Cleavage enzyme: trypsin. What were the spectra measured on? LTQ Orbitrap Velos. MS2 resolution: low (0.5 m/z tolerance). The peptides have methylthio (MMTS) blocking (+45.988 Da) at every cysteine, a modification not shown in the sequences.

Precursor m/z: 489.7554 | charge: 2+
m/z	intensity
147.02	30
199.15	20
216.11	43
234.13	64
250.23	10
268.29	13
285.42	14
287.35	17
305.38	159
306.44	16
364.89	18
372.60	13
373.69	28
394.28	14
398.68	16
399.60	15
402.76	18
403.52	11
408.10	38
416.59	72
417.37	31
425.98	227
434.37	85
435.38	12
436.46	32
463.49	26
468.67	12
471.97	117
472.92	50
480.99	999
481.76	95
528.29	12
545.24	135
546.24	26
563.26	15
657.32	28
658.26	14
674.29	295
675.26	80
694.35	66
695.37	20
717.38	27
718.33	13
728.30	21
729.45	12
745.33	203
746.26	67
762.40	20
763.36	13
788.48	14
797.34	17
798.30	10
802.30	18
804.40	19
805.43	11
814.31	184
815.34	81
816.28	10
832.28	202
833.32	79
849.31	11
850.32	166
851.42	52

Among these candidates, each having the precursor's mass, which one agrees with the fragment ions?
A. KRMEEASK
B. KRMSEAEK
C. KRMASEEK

Option A. Matches among the b and y ions: 14 for A, 8 for B and 9 for C.

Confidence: 0.99
Interpreted peaks: 147.02 y(1), 234.13 y(2), 305.38 y(3), 434.37 y(4), 694.35 y(6), 850.32 y(7), 425.98 y(7)(2+), 545.24 b(4), 674.29 b(5), 745.33 b(6), 832.28 b(7), 216.11 y(2)-18, 657.32 b(5)-17, 728.30 b(6)-17, 814.31 b(7)-18, 717.38 a(6), 480.99 parent-18(2+), 435.38 y(4) M+1, 658.26 b(5)-17 M+1, 675.26 b(5) M+1, 695.37 y(6) M+1, 729.45 b(6)-17 M+1, 746.26 b(6) M+1, 851.42 y(7) M+1